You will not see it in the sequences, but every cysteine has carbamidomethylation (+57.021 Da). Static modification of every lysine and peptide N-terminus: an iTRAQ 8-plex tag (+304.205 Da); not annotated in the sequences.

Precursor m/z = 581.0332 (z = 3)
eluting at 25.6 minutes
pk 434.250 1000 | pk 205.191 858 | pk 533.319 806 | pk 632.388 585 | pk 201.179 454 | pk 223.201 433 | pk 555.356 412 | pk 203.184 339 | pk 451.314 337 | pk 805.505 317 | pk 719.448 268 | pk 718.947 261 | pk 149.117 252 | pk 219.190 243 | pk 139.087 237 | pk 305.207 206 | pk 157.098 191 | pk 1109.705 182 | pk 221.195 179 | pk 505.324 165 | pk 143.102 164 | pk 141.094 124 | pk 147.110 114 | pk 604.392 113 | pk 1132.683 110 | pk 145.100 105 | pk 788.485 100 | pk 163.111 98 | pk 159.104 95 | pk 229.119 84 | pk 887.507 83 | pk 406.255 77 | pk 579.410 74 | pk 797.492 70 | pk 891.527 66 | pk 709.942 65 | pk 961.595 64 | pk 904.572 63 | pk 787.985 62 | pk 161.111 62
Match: EVVPEKK
Confidence in the match: good
Modified residues: only the fixed ones
Elemental formula: C58[13C]21H137N18[15N]3O21
Monoisotopic mass: 1740.0913 Da
Bonds covered: 4 of 6
Protein match: Titin (A0A480SN35)
Neutral mass: 1740.078 Da
Residues the ladder does not order: P4-K6
Fragment matches:
y1 451.314
y4 1109.705
y4 2+ 555.356
b1 434.250
b2 533.319
b3 632.388
a1 406.255
a2 505.324
a3 604.392

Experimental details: Sampled organism(s): Sus scrofa domesticus. Protease: trypsin. Note that the data were acquired on Orbitrap Fusion with HCD fragmentation.